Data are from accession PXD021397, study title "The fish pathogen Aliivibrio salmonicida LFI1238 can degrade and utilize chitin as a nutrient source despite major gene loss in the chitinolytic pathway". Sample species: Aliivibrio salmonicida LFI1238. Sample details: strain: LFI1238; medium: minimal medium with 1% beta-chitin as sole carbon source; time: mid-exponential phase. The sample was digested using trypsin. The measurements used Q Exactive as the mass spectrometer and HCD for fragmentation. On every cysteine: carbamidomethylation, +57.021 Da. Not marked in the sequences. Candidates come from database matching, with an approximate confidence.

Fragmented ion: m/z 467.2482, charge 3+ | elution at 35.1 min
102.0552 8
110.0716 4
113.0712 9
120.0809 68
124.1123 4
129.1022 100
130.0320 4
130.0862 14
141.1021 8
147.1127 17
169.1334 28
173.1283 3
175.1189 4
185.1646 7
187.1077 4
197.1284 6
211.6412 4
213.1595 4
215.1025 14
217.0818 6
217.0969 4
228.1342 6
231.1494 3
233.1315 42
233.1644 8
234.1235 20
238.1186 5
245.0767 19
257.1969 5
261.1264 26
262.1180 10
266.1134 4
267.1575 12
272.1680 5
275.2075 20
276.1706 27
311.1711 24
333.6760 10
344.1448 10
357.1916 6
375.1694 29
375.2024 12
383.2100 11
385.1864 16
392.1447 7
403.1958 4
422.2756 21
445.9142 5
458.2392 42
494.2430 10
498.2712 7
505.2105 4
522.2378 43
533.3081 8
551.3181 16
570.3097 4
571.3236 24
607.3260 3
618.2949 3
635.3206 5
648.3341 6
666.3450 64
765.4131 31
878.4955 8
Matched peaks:
y1 +K: 147.1127
y2 +K: 275.2075
y3 +F: 422.2756
y3^2: 211.6412
y4 +E: 551.3181
y5 +D: 666.3450
y5^2: 333.6760
y6 +V: 765.4131
y6^2: 383.2100
y7 +L: 878.4955
y9^2 +NF: 570.3097
b2 +M[Oxidation]I: 261.1264
b3 +N: 375.1694
b4 +F: 522.2378
b5 +L: 635.3206
y1-18: 129.1022
y1-17: 130.0862
y2-18: 257.1969
y4-18: 533.3081
y4-18^2: 267.1575
y5-18: 648.3341
b2-64: 197.1284
b3-64: 311.1711
b4-64: 458.2392
b4-17: 505.2105
b5-64: 571.3236
b5-17: 618.2949
a2: 233.1315
a4: 494.2430
a5: 607.3260
parent-64^3: 445.9142
int. LV-28: 185.1646
int. VD-28: 187.1077
int. LV: 213.1595
int. VD: 215.1025
int. DE-28: 217.0818
int. IN: 228.1342
int. NF-28: 234.1235
int. DE: 245.0767
int. NF: 262.1180
int. FK: 276.1706
int. VDE: 344.1448
int. INF: 375.2024
int. DEF: 392.1447
immonium E: 102.0552
immonium F: 120.0809
Proposed peptides:
1. M[Oxidation]INFLVDEFKK, probability 0.99
Mass error: +0.7 ppm
Share of listed intensity explained: 87%
Cleavages seen: 9 of 10
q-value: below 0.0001
Protein match: Chaperone protein DnaK (dnaK, B6EKA1)
Location: 235-245
Taxon: Aliivibrio salmonicida
Residues the ladder does not order: M1-I2